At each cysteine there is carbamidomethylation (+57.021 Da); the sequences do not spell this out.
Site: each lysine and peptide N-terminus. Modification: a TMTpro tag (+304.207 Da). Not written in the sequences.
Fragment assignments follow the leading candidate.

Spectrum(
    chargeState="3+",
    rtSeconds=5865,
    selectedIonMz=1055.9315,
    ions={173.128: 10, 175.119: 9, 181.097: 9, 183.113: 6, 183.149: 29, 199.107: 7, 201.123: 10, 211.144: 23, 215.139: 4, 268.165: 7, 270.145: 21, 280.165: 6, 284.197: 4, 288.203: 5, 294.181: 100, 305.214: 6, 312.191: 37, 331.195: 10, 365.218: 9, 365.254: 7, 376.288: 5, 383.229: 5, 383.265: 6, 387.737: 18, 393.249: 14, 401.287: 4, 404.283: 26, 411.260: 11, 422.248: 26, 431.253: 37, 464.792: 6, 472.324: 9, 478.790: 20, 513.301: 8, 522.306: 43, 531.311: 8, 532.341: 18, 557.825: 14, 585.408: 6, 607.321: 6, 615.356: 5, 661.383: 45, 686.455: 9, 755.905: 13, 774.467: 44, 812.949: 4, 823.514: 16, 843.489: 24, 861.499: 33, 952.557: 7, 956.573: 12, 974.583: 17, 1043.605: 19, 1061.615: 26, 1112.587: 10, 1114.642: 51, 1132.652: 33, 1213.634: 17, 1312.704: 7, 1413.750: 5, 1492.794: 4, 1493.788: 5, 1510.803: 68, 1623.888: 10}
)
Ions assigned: y1 = 175.119 | y2 = 288.203 | y3 = 401.287 | y4 = 472.324 | y5 = 585.408 | y6 = 686.455 | y7 = 823.514 | y8 = 952.557 | y9 = 1112.587 | y10 = 1213.634 | y10 2+ = 607.321 | y11 = 1312.704 | y12 = 1413.750 | y13 = 1510.803 | y13 2+ = 755.905 | y14 = 1623.888 | b1 = 404.283 | b2 = 532.341 | b3 = 661.383 | b4 = 774.467 | b5 = 861.499 | b6 = 974.583 | b7 = 1061.615 | b8 = 1132.652 | y13-H2O = 1492.794 | y13-NH3 = 1493.788 | b5-H2O = 843.489 | b6-H2O = 956.573 | b7-H2O = 1043.605 | b8-H2O = 1114.642 | a1 = 376.288 | int LS-CO = 173.128 | int PT-H2O = 181.097 | int LS-H2O = 183.113 | int PL-CO = 183.149 | int PT = 199.107 | int LS = 201.123 | int PL = 211.144 | int LT = 215.139 | int PLT-H2O = 294.181 | int PLT = 312.191 | int APLT = 383.229 | int PLTV = 411.260 | whole tag = 305.214
Top candidate: VQELSLSAPLTVLPTVTCEHTIAILR, 0.99
Modifications: only the fixed ones; Molecular formula: C135[13C]7H242N34[15N]2O42S; Theoretical neutral mass: 3164.7804 Da; Explained intensity: 75%; Cleavages seen: 22 of 25; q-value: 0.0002; Protein match: Cystathionine beta-synthase (Cbs, P32232); Protein positions: 410-435; Organism: Rattus norvegicus; Neutral mass: 3164.773 Da

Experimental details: Sample organism: Rattus norvegicus. Recorded for this sample: material: whole brain. The digest was prepared with trypsin. Fragmentation: HCD; instrument: Orbitrap Fusion.